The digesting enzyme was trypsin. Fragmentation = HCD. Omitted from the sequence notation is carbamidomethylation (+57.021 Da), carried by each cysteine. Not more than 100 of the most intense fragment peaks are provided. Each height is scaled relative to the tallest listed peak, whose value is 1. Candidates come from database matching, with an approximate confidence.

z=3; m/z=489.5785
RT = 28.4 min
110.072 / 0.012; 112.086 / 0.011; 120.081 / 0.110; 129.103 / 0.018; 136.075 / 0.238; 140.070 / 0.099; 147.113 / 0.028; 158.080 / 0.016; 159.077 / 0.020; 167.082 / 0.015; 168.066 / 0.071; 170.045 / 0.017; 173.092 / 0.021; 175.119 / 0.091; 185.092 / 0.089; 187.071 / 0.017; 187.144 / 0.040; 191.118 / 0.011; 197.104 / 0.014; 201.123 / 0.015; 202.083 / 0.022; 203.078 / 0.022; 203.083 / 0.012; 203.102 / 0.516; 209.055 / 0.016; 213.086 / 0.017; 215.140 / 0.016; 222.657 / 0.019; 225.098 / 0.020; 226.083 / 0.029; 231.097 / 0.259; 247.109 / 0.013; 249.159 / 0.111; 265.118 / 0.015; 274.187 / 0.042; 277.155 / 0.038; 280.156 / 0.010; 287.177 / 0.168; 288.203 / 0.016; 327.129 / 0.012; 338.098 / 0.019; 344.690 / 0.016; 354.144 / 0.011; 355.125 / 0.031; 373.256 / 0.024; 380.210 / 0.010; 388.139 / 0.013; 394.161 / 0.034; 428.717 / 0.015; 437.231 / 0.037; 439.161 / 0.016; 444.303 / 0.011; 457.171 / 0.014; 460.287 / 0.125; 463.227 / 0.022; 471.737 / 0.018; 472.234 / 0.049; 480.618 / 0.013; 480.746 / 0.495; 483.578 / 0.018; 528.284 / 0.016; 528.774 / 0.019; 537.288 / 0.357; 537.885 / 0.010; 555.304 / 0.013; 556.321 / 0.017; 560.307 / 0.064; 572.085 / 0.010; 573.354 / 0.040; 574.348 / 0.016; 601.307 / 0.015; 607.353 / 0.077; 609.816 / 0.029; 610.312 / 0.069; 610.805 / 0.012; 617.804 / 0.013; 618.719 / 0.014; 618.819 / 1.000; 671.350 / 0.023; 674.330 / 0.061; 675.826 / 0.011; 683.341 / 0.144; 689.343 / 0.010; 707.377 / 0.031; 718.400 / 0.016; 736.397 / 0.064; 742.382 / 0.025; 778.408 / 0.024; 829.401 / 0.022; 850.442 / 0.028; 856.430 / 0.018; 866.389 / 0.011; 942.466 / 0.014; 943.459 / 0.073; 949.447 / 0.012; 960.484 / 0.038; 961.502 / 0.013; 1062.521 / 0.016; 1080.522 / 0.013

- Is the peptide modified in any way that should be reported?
  No, none.

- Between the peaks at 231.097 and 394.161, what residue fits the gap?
  The peaks are 163.064 apart, matching tyrosine (Y) with residue mass 163.063.

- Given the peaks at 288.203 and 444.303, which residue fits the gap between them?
  Here the gap is 156.100, a match for arginine (R) with its residue mass of 156.101.

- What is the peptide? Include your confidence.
  1. TEYLSNADERLR (very high, 99%)

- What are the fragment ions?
  y10^2+	618.819
a2	203.102
y8^2+	480.746
y9^2+	537.288
b2	231.097
immonium Y	136.075
y4^2+	287.177
y11^2+	683.341
int. YL-CO	249.159
y1	175.119
y8-NH3	943.459
y10-NH3^2+	610.312
y11-H2O^2+	674.330
y8-NH3^2+	472.234
int. YL	277.155
y8	960.484
y7^2+	437.231
b3	394.161
y10-H2O^2+	609.816
y6-NH3	742.382
y5-NH3	671.350
int. SN	202.083
int. AD-CO	159.077
y3^2+	222.657
y9-NH3^2+	528.774
y7-NH3	856.430
y8-H2O^2+	471.737
parent-H2O^3+	483.578
y4-NH3	556.321
b2-H2O	213.086
int. AD	187.071
y9-H2O^2+	528.284
y5^2+	344.690
y2	288.203
int. LS	201.123
y7-NH3^2+	428.717
y8-H2O	942.466
immonium R-NH3	112.086
y3	444.303
y6^2+	380.210

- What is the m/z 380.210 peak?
  The peak at m/z 380.210 is the ion y6^2+, which here means the last 6 residues (ADERLR), charge 2+.